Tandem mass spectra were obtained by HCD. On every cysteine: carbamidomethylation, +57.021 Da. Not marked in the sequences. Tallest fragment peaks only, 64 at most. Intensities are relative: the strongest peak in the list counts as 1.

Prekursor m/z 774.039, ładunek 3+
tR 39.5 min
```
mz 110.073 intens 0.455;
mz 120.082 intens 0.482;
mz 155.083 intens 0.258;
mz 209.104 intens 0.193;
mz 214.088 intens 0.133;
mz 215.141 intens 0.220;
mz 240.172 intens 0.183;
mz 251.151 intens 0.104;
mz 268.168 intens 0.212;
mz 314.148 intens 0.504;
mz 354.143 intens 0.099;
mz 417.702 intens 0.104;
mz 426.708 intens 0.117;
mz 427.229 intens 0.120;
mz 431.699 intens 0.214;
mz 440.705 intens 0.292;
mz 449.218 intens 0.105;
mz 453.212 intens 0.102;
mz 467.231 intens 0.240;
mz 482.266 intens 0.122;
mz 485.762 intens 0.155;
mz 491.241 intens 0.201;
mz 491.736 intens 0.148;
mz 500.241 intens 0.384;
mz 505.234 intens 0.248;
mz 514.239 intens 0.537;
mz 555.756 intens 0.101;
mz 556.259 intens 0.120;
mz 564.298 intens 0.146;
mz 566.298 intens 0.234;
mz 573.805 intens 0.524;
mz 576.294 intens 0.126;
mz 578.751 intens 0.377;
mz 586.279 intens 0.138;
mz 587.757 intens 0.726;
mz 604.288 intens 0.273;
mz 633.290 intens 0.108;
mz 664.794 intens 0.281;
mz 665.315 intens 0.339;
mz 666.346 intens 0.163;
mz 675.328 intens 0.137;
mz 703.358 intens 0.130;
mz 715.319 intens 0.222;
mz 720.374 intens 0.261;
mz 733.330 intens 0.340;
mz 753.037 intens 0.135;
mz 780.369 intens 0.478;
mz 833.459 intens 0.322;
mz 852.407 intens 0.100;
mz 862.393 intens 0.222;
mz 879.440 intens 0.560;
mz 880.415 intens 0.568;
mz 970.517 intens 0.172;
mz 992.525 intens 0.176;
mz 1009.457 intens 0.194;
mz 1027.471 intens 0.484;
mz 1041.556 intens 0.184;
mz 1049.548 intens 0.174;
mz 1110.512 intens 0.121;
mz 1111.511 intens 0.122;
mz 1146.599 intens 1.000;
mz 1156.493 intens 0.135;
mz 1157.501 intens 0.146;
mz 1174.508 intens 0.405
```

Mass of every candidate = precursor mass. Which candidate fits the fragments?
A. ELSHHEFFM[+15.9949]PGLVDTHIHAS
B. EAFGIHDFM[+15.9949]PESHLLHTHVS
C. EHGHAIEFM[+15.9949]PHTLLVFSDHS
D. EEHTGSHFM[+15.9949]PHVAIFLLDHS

The peptide is ELSHHEFFM[+15.9949]PGLVDTHIHAS (A).

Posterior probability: 0.99
Fragment assignments:
m/z 314.148: y3
m/z 427.229: y4
m/z 564.298: y5
m/z 780.369: y7
m/z 879.440: y8
m/z 992.525: y9
m/z 1049.548: y10
m/z 1146.599: y11
m/z 573.805: y11^2
m/z 467.231: b4
m/z 604.288: b5
m/z 733.330: b6
m/z 440.705: b7^2
m/z 1027.471: b8
m/z 514.239: b8^2
m/z 1174.508: b9
m/z 587.757: b9^2
m/z 664.794: b11^2
m/z 449.218: b4-18
m/z 586.279: b5-18
m/z 715.319: b6-18
m/z 862.393: b7-18
m/z 431.699: b7-18^2
m/z 1009.457: b8-18
m/z 505.234: b8-18^2
m/z 1110.512: b9-64
m/z 1156.493: b9-18
m/z 578.751: b9-18^2
m/z 215.141: a2
m/z 576.294: a5
m/z 155.083: internal PG
m/z 209.104: internal HA
m/z 251.151: internal HI
m/z 268.168: internal PGL
m/z 354.143: internal DTH
m/z 453.212: internal VDTH
m/z 482.266: internal PGLVD
m/z 110.073: imm(H)
m/z 120.082: imm(F)
m/z 1111.511: b9-64 isotope
m/z 1157.501: b9-18 isotope